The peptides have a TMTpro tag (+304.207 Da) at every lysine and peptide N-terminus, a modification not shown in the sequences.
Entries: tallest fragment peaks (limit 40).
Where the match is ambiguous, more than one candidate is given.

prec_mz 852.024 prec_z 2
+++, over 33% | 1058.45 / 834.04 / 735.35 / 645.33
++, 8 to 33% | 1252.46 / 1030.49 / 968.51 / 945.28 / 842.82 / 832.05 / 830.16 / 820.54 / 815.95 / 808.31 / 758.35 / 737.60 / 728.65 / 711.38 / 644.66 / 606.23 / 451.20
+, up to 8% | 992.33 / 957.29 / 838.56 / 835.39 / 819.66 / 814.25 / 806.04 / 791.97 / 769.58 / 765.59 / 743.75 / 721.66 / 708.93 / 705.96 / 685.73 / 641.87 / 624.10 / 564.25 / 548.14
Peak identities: 451.20 [y1]; 548.14 [y2]; 645.33 [y3]; 758.35 [y4]; 968.51 [y6]; 606.23 [b3]; 735.35 [b4]; 945.28 [b6]; 1058.45 [b7]; 1252.46 [b9]; 814.25 [b5-H2O]; 1030.49 [a7]; 842.82 [prec-H2O(2+)]
Proposed peptide: GLMEPLLPPK, probability 99%
PTMs: only the fixed ones | Formula: C67[13C]14H137N13[15N]4O19S | Share of listed intensity explained: 60% | Neutral mass: 1702.033 Da

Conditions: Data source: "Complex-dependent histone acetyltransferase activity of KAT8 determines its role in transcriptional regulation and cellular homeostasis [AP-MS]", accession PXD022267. The sample was sourced from Homo sapiens. Anti-FLAG M2 immunoprecipitation from THP-1 lysates, on-bead LysC/trypsin digestion, TMTpro 16-plex labelling, high-pH reversed-phase fractionation into superfractions; nanoAcquity UPLC, 50 cm EasySpray column, Orbitrap Fusion Lumos SPS-MS3. Recorded for this sample: strain: THP-1; material: cells, anti-FLAG immunoprecipitate; treatment: anti-FLAG pull-down; mixed bait: parental, FLAG-KANSL2, FLAG-KANSL3, FLAG-KAT8. Digestion enzyme: trypsin. MS2 spectra: CID, acquired on Orbitrap Fusion Lumos. Low-resolution MS/MS; allow 0.5 m/z on fragment masses.